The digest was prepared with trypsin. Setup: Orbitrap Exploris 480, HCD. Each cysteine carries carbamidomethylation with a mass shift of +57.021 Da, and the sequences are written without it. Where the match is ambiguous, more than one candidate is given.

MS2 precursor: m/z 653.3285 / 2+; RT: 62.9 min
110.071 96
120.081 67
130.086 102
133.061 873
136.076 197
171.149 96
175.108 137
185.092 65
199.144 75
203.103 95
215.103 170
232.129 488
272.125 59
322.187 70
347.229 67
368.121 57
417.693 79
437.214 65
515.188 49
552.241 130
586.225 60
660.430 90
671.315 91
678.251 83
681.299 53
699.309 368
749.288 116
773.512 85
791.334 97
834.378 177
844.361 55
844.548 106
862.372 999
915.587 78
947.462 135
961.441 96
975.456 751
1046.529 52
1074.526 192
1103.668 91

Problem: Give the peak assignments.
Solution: 133.06 = y1, 232.13 = y2, 322.19 = b3, 437.21 = b4, 552.24 = b5, 699.31 = b6, 862.37 = b7, 975.46 = b8, 1074.53 = b9, 215.10 = y2-17, 681.30 = b6-18, 844.36 = b7-18, 671.32 = a6, 834.38 = a7, 947.46 = a8, 1046.53 = a9, 171.15 = internal VV-28, 199.14 = internal VV, 368.12 = internal HDD, 515.19 = internal HDDF, 110.07 = imm. H, 120.08 = imm. F, 136.08 = imm. Y

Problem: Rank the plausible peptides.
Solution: LAHDDFYLVVN [0.99]

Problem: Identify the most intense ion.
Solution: The peak at m/z 862.372 is the ion b7, which here means the first 7 residues (LAHDDFY), charge 1+.